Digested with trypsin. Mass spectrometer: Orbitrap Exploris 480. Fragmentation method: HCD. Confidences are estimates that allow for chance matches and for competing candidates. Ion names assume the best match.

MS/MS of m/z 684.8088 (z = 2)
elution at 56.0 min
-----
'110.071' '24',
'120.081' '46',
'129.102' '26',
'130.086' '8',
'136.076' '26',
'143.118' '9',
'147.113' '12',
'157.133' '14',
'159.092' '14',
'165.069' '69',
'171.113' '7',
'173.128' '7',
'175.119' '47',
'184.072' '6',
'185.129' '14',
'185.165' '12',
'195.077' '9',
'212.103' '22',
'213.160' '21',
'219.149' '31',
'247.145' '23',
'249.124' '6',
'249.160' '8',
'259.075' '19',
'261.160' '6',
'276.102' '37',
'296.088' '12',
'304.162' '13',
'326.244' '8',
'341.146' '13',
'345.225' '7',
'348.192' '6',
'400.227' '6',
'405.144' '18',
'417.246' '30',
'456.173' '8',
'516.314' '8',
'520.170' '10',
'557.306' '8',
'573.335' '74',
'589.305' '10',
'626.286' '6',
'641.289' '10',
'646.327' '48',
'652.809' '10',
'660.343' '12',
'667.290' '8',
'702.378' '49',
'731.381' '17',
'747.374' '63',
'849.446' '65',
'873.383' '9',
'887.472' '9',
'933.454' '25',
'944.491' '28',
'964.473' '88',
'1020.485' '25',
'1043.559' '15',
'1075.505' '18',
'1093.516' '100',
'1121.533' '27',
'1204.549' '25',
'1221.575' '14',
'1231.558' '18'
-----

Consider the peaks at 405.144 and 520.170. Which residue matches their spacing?
Difference 115.026, in line with aspartate (D) (residue mass 115.027).

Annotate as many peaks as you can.
- y1 +R, 175.119
- y2 +E, 304.162
- y3 +L, 417.246
- y4 +V, 516.314
- y5 +G, 573.335
- y6 +E, 702.378
- y7 +F, 849.446
- y8 +D, 964.473
- y9 +E, 1093.516
- y10 +Q, 1221.575
- b2 +M(+15.99)Q, 276.102
- b3 +E, 405.144
- b4 +D, 520.170
- y9-H2O, 1075.505
- y10-NH3, 1204.549
- b2-CH4SO, 212.103
- b2-NH3, 259.075
- b3-CH4SO, 341.146
- b4-CH4SO, 456.173
- precursor-CH4SO²⁺, 652.809
- imm F, 120.081

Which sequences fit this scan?
#1 M(+15.99)QEDFEGVLER | 0.99
Likely also present: VLIVGGVAGGASAAAR, 2+, precursor 684.90. Ions: b2 213.160, b3 326.244, y8 660.343, y9 731.381, y11 887.472, y12 944.491, y13 1043.559